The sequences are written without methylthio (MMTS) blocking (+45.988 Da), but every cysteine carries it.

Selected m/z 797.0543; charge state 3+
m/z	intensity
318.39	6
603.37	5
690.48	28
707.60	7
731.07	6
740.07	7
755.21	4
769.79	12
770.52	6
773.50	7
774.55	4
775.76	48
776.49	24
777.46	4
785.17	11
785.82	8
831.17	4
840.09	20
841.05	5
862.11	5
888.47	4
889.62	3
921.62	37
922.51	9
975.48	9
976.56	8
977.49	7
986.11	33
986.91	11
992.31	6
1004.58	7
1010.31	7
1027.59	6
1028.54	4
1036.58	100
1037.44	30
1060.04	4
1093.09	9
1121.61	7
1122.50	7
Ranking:
- M[Oxidation]GLTEYEAVKEM[Oxidation]SDGITELIK (99%)
Mods: oxidation on M1 and oxidation on M12 | Intensity explained: 64% | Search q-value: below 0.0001 | Observed mass: 2388.141 Da
Ion assignments:
- 603.37: y5
- 690.48: y12++
- 740.07: y13++
- 773.50: y7
- 774.55: y7 isotope
- 775.76: y14++
- 840.09: y15++ or b7
- 888.47: y8
- 921.62: y16++
- 975.48: y9
- 986.11: y17++
- 992.31: b9-H2O
- 1010.31: b9
- 1027.59: y18-H2O++
- 1036.58: y18++
- 1093.09: y19++
- 1122.50: y10

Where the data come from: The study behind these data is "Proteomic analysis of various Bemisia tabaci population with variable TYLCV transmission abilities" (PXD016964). Taxon: Bemisia tabaci. The sample: material: whole adult insects; medium: cotton seedlings. The protease used was trypsin. The peptides were measured on LTQ Orbitrap Velos. Low-resolution MS/MS; allow 0.5 m/z on fragment masses.